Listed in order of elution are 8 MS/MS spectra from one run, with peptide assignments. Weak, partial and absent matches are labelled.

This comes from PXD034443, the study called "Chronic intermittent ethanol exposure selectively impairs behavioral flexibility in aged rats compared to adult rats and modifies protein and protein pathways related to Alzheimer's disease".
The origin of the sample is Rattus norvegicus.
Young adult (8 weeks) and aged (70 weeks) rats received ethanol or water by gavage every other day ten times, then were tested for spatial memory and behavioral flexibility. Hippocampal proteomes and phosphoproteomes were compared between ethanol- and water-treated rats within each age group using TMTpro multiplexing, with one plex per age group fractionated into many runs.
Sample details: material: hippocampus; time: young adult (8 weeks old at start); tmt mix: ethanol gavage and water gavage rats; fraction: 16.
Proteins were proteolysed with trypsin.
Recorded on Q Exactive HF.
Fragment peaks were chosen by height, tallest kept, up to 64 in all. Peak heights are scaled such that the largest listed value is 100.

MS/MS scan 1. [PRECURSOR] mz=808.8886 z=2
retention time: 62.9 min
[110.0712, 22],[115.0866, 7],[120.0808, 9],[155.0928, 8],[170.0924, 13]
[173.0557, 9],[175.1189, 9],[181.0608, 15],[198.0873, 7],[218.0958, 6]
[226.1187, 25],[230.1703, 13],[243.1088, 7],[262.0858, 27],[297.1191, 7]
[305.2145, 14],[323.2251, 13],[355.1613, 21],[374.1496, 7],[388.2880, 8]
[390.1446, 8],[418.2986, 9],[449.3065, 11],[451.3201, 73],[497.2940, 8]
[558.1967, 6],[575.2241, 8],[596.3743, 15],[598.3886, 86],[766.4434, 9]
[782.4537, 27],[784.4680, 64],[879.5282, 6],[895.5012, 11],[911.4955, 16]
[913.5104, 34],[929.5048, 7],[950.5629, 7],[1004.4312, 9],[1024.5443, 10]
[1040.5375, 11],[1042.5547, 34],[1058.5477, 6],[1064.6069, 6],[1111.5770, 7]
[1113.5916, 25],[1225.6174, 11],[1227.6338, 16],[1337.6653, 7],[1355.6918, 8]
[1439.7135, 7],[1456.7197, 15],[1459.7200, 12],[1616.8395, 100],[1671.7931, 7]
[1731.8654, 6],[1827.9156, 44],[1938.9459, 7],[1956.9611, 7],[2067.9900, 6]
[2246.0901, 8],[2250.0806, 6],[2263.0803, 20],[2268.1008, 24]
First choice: NM(+15.99)QNAEEWFK(+304.21)
Assignment confidence: very high, 99%
Elemental formula: C65[13C]7H106N16[15N]2O22S | Matched intensity: 41% | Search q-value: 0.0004 | Measured neutral mass: 1615.763 Da
Ion assignments:
- 598.3886: y2
- 451.3201: y1
- 784.4680: y3
- 1042.5547: y5
- 913.5104: y4
- 262.0858: b2
- 1113.5916: y6
- 1227.6338: y7
- 305.2145: tag ion
- 895.5012: y4-H2O
- 1024.5443: y5-H2O
- 120.0808: immonium F
- 575.2241: b5
- 1355.6918: y8
- 390.1446: b3
- 198.0873: b2-CH4SO
- 558.1967: b5-NH3

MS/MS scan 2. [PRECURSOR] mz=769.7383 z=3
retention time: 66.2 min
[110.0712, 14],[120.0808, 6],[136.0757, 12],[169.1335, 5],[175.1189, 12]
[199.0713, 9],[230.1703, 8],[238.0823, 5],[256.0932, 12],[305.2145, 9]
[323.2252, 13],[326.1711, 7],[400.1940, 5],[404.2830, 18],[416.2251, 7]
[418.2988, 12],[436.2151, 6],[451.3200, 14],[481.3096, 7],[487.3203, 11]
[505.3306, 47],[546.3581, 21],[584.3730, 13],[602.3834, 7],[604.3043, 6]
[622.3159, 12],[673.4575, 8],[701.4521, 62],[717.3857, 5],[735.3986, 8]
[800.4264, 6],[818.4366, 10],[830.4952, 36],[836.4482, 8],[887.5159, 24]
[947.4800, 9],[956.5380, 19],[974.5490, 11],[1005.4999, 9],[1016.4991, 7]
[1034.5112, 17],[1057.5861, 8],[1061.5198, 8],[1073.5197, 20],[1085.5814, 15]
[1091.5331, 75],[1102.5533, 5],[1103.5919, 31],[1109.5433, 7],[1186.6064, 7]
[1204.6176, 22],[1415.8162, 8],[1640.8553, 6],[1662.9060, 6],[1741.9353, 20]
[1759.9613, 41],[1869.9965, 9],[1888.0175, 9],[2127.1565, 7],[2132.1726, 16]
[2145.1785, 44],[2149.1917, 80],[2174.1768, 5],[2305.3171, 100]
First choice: unidentified
Measured neutral mass: 2306.193 Da

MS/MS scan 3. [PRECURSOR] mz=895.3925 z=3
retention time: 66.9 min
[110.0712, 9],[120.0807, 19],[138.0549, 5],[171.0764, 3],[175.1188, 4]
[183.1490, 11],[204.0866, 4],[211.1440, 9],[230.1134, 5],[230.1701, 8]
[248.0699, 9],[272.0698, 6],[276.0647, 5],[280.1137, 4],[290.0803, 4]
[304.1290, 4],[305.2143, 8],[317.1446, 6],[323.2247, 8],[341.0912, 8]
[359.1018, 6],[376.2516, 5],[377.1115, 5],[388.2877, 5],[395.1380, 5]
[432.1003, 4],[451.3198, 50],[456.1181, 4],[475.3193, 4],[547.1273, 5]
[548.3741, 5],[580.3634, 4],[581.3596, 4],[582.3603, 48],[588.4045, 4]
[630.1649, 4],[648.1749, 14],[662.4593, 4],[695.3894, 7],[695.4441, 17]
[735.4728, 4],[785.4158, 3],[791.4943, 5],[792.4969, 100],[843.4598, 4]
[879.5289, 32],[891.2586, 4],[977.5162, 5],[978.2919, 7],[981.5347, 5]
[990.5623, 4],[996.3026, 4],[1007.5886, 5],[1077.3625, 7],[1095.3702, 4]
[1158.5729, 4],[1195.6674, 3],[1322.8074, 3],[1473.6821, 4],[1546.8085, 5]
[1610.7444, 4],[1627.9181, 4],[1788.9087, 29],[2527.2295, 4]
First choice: EC(+57.02)C(+57.02)DTQDSVSC(+57.02)FSTQSPLMK(+304.21)
Assignment confidence: very high, 99%
Elemental formula: C102[13C]7H175N27[15N]2O41S4 | Matched intensity: 68% | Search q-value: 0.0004 | Measured neutral mass: 2683.156 Da
Ion assignments:
- 792.4969: y4
- 451.3198: y1
- 582.3603: y2
- 879.5289: y5
- 120.0807: immonium F
- 695.4441: y3
- 648.1749: b5-H2O
- 183.1490: int. PL-CO
- 211.1440: int. PL
- 248.0699: int. SC(+57.02)
- 305.2143: tag ion
- 978.2919: b8-H2O
- 1077.3625: b9-H2O
- 359.1018: int. C(+57.02)DT-H2O
- 317.1446: int. STQ
- 272.0698: b2-H2O
- 230.1134: int. TQ
- 377.1115: int. C(+57.02)DT
- 1007.5886: y6
- 395.1380: int. SC(+57.02)F
- 276.0647: int. C(+57.02)D
- 547.1273: b4-H2O
- 290.0803: b2
- 891.2586: b7-H2O
- 990.5623: y6-NH3
- 432.1003: b3-H2O
- 1095.3702: b9
- 996.3026: b8
- 1195.6674: y8

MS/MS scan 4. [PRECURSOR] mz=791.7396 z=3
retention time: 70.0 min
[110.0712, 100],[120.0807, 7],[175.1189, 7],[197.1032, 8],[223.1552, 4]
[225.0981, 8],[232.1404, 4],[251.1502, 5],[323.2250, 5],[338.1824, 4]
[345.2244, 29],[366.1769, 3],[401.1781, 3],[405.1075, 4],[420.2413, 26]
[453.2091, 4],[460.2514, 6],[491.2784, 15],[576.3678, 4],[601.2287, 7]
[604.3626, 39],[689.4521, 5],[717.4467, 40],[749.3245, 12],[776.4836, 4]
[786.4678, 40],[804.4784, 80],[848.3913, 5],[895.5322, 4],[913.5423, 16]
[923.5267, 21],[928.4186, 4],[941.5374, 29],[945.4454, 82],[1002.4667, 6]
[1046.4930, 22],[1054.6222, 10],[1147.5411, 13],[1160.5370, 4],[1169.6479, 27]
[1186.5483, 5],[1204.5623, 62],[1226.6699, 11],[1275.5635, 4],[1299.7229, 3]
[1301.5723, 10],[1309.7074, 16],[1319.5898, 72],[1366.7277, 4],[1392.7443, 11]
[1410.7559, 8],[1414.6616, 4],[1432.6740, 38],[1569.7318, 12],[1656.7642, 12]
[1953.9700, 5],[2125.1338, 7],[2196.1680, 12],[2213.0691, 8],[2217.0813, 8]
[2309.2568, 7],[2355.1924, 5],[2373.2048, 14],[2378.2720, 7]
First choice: (+304.21)-N(+0.98)ALISHLDGTTPVC(+57.02)EDIGR
Assignment confidence: very high, 99%
Elemental formula: C94[13C]7H166N26[15N]2O35S | Matched intensity: 90% | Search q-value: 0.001 | Measured neutral mass: 2372.197 Da
Ion assignments:
- 110.0712: immonium H
- 945.4454: y8
- 804.4784: b5
- 1319.5898: y12
- 1204.5623: y11
- 717.4467: b4
- 786.4678: b5-H2O
- 604.3626: b3
- 1432.6740: y13
- 941.5374: b6
- 345.2244: y3
- 1169.6479: b8
- 420.2413: b1
- 1046.4930: y9
- 923.5267: b6-H2O
- 1309.7074: b10-H2O
- 913.5423: a6
- 491.2784: b2
- 2373.2048: p
- 1147.5411: y10
- 749.3245: y6
- 1569.7318: y14
- 1656.7642: y15
- 1226.6699: b9
- 1301.5723: y12-H2O
- 1054.6222: b7
- 197.1032: int. SH-CO
- 225.0981: int. SH
- 1410.7559: b11-H2O
- 175.1189: y1
- 601.2287: int. PVC(+57.02)ED
- 460.2514: y4
- 689.4521: a4
- 848.3913: y7
- 1953.9700: y18
- 1186.5483: y11-H2O
- 251.1502: int. HL
- 453.2091: int. SHLD
- 576.3678: a3
- 338.1824: int. ISH
- 928.4186: y8-NH3
- 776.4836: a5
- 1414.6616: y13-H2O
- 405.1075: int. C(+57.02)ED
- 232.1404: y2
- 223.1552: int. HL-CO
- 366.1769: int. HLD

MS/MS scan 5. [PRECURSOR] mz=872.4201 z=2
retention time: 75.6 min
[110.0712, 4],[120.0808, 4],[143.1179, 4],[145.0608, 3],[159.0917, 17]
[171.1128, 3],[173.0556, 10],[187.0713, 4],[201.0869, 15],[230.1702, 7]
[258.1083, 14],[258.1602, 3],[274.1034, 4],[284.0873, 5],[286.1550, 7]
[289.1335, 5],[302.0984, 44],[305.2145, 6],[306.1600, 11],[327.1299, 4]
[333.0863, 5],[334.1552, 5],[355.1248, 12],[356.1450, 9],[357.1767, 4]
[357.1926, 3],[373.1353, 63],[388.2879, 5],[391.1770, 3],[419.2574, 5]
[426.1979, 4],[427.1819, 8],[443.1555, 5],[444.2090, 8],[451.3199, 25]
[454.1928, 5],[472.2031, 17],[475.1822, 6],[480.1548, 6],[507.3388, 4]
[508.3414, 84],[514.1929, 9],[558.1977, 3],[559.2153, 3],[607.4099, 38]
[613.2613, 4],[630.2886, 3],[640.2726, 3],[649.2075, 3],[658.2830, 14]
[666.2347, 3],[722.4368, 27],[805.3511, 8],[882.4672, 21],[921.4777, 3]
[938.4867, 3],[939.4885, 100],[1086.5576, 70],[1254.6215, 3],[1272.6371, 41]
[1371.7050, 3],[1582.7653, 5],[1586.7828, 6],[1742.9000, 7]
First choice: DGEAVWFGC(+57.02)DVGK(+304.21)
Assignment confidence: very high, 99%
Elemental formula: C71[13C]7H115N17[15N]2O24S | Matched intensity: 87% | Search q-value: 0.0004 | Measured neutral mass: 1742.826 Da
Ion assignments:
- 939.4885: y6
- 508.3414: y2
- 1086.5576: y7
- 373.1353: b4
- 302.0984: b3
- 1272.6371: y8
- 607.4099: y3
- 722.4368: y4
- 451.3199: y1
- 882.4672: y5
- 472.2031: b5
- 159.0917: immonium W
- 201.0869: int. EA
- 258.1083: int. GEA
- 658.2830: b6
- 355.1248: b4-H2O
- 306.1600: int. WF-CO
- 173.0556: b2
- 805.3511: b7
- 444.2090: a5
- 286.1550: int. VW
- 480.1548: int. FGC(+57.02)D
- 305.2145: tag ion
- 454.1928: b5-H2O
- 334.1552: int. WF
- 284.0873: b3-H2O
- 333.0863: int. GC(+57.02)D
- 187.0713: int. GE
- 120.0808: immonium F
- 357.1767: int. GEAV
- 143.1179: int. AV-CO
- 274.1034: a3
- 258.1602: int. VW-CO
- 1371.7050: y9
- 1254.6215: y8-H2O
- 921.4777: y6-H2O
- 630.2886: a6
- 391.1770: int. WFG
- 357.1926: int. AVW
- 640.2726: b6-H2O
- 145.0608: a2
- 171.1128: int. AV

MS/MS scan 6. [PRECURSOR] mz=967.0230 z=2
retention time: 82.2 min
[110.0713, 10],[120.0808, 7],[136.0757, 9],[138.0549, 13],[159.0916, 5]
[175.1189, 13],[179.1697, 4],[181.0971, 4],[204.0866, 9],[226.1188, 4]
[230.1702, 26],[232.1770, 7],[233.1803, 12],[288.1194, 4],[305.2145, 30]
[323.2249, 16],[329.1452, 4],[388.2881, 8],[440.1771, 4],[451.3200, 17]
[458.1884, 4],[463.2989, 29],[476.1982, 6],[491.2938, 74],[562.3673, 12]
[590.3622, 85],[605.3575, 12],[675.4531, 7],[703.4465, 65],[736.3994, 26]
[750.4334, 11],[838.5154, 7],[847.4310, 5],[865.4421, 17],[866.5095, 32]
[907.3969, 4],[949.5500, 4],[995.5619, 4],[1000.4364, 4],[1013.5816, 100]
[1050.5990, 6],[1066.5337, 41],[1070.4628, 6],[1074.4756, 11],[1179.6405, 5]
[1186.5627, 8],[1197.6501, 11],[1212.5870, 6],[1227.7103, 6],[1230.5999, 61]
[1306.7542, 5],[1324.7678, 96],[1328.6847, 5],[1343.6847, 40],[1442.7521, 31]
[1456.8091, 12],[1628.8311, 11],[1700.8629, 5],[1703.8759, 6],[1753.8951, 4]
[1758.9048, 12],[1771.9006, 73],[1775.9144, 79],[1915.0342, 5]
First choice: (+304.21)-WVIYTTEMN(-17.03)GK(+304.21)
Assignment confidence: moderate, 75%
Measured neutral mass: 1932.031 Da
Ion assignments:
- 590.3622: b2
- 491.2938: b1
- 703.4465: b3
- 1230.5999: y8
- 1343.6847: y9
- 866.5095: b4
- 1442.7521: y10
- 305.2145: tag ion
- 463.2989: a1
- 736.3994: y4
- 865.4421: y5
- 451.3200: y1
- 562.3673: a2
- 605.3575: y3
- 1197.6501: b7
- 136.0757: immonium Y
- 838.5154: a4
- 675.4531: a3
- 1050.5990: b6-H2O
- 1212.5870: y8-H2O
- 1328.6847: b8
- 1179.6405: b7-H2O
- 159.0916: immonium W
- 847.4310: y5-H2O
- 949.5500: b5-H2O

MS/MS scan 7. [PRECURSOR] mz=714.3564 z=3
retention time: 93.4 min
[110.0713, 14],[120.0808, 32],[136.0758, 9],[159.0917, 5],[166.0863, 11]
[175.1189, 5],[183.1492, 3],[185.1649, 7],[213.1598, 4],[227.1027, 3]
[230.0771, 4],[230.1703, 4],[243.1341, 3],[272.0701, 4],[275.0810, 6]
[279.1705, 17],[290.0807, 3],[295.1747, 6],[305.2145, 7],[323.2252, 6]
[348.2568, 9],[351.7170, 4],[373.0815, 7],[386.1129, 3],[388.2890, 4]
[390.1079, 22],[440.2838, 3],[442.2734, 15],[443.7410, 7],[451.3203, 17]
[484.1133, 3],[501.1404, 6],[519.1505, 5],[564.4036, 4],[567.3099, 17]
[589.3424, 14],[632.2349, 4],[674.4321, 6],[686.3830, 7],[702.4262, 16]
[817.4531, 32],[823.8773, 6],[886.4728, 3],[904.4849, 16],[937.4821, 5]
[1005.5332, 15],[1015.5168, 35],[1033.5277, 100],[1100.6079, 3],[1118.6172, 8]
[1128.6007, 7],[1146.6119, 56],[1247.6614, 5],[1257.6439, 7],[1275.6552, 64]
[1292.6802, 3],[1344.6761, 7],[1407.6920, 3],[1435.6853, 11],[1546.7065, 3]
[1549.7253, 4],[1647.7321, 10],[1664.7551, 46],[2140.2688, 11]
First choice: (+304.21)-HFIDSELEC(+57.02)NDVVLF
Assignment confidence: very high, 99%
Elemental formula: C90[13C]7H146N20[15N]2O30S | Matched intensity: 81% | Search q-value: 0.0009 | Measured neutral mass: 2140.047 Da
Ion assignments:
- 1033.5277: b6
- 1275.6552: b8
- 1146.6119: b7
- 1664.7551: b11
- 1015.5168: b6-H2O
- 120.0808: immonium F
- 817.4531: b4
- 390.1079: int. C(+57.02)ND
- 279.1705: y2
- 702.4262: b3
- 904.4849: b5
- 1005.5332: a6
- 442.2734: b1
- 110.0713: immonium H
- 589.3424: b2
- 166.0863: y1
- 1435.6853: b9
- 1647.7321: b11-NH3
- 1118.6172: a7
- 1128.6007: b7-H2O
- 185.1649: int. VL-CO
- 443.7410: b5-H2O++
- 305.2145: tag ion
- 1257.6439: b8-H2O
- 295.1747: b2++
- 275.0810: int. C(+57.02)N
- 674.4321: a3
- 823.8773: b11-H2O++
- 1247.6614: a8
- 519.1505: int. EC(+57.02)ND
- 1549.7253: b10
- 213.1598: int. VL
- 230.0771: int. ND
- 272.0701: int. EC(+57.02)-H2O
- 351.7170: b3++
- 886.4728: b5-H2O
- 290.0807: int. EC(+57.02)
- 1407.6920: a9
- 243.1341: int. EL

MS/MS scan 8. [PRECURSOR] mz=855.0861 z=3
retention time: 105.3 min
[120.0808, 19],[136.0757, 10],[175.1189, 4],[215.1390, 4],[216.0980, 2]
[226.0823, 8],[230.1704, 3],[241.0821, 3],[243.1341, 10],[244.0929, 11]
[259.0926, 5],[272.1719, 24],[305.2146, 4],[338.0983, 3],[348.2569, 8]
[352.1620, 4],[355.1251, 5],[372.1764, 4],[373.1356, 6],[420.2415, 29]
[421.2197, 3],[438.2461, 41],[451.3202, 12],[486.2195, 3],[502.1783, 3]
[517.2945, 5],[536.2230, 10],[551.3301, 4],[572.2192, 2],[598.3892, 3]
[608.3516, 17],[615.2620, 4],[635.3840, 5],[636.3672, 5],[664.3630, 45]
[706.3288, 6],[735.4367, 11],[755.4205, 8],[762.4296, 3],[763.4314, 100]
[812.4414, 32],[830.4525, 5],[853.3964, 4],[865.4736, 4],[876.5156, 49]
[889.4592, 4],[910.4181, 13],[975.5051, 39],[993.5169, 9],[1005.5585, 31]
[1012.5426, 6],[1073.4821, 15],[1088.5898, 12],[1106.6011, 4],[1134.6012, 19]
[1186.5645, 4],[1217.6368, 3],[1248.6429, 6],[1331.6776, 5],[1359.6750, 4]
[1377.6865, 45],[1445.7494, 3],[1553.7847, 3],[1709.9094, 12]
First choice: (+304.21)-DPFVLEENEIYGFGLPS(+79.97)PR
Assignment confidence: very high, 98%
Elemental formula: C109[13C]7H173N24[15N]2O37P | Matched intensity: 88% | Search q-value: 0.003 | Measured neutral mass: 2562.236 Da
Ion assignments:
- 763.4314: b4
- 876.5156: b5
- 1377.6865: b9
- 664.3630: b3
- 438.2461: y4-H3PO4
- 975.5051: y9-H3PO4
- 812.4414: y8-H3PO4
- 1005.5585: b6
- 420.2415: b1
- 272.1719: y2
- 120.0808: immonium F
- 1134.6012: b7
- 608.3516: y6-H3PO4
- 1073.4821: y9
- 910.4181: y8
- 1088.5898: y10-H3PO4
- 244.0929: int. EN
- 735.4367: a4
- 536.2230: y4
- 243.1341: int. LE
- 136.0757: immonium Y
- 226.0823: int. EN-H2O
- 755.4205: y7-H3PO4
- 373.1356: int. EEN
- 706.3288: y6
- 1248.6429: b8
- 355.1251: int. EEN-H2O
- 517.2945: b2
- 259.0926: int. EE
- 1331.6776: y12-H3PO4
- 636.3672: a3
- 1106.6011: a7
- 175.1189: y1
- 1186.5645: y10
- 372.1764: int. LEE
- 305.2146: tag ion
- 853.3964: y7
- 1359.6750: b9-H2O
- 215.1390: int. LE-CO
- 551.3301: y5-H3PO4
- 241.0821: int. EE-H2O
- 502.1783: int. EENE
- 1217.6368: y11-H3PO4
- 486.2195: int. LEEN
- 216.0980: int. EN-CO